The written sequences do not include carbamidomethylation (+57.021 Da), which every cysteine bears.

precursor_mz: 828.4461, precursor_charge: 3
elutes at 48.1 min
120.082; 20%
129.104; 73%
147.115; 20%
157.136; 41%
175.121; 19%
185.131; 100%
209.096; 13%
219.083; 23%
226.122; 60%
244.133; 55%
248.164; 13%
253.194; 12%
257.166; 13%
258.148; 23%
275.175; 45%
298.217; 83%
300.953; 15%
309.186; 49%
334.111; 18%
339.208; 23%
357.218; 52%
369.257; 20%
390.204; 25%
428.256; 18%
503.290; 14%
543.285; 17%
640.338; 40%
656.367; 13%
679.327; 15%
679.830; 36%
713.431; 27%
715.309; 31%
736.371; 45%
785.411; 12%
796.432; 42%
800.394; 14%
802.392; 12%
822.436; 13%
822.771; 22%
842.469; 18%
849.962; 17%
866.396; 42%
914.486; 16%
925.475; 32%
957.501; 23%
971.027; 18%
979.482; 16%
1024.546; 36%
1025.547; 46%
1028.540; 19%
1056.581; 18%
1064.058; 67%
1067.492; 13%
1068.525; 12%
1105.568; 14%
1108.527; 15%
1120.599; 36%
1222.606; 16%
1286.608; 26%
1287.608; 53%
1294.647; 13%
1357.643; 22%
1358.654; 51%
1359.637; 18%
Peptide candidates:
  DKIADIEGLETNKVDEPIIDQK, 99%
Modified residues: none | Calculated monoisotopic mass: 2482.2803 Da | Precursor error: +14.6 ppm | Explained intensity: 43% | Cleavages seen: 14 of 21 | Precursor neutral mass: 2482.316 Da | Order not fixed by the main ion series: D1-K2, G8-K13, P17-I18
Peaks accounted for:
129.104  y(1)-H2O
147.115  y(1)
226.122  b(2)-H2O
244.133  b(2)
257.166  y(2)-H2O
258.148  y(2)-NH3
275.175  y(2)
339.208  b(3)-H2O
357.218  b(3)
390.204  y(3)
428.256  b(4)
503.290  y(4)
543.285  b(5)
656.367  b(6)
713.431  y(6)
785.411  b(7)
822.436  precursor-H2O+++
822.771  precursor-NH3+++
842.469  y(7)
849.962  y(15)++
914.486  y(16)++
925.475  b(17)-H2O++
957.501  y(8)
971.027  y(17)++
1028.540  y(18)++
1056.581  y(9)
1064.058  y(19)++
1120.599  y(20)++
Another precursor seems to contribute: ALIANM[Oxidation]VEGVSTGFTK, 2+, precursor 827.44. Ions: b(2) 185.131, y(2) 248.164, b(3) 298.217, b(4) 369.257, y(6) 640.338, y(8) 796.432, y(10) 1024.546

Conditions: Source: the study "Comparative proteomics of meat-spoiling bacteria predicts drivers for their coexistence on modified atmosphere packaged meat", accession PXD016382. Sample details: material: bacterial cells; medium: meat simulation medium; time: exponential growth phase. The protease used was trypsin. The fragmentation method was HCD, and the measurements were made on Q Exactive HF-X.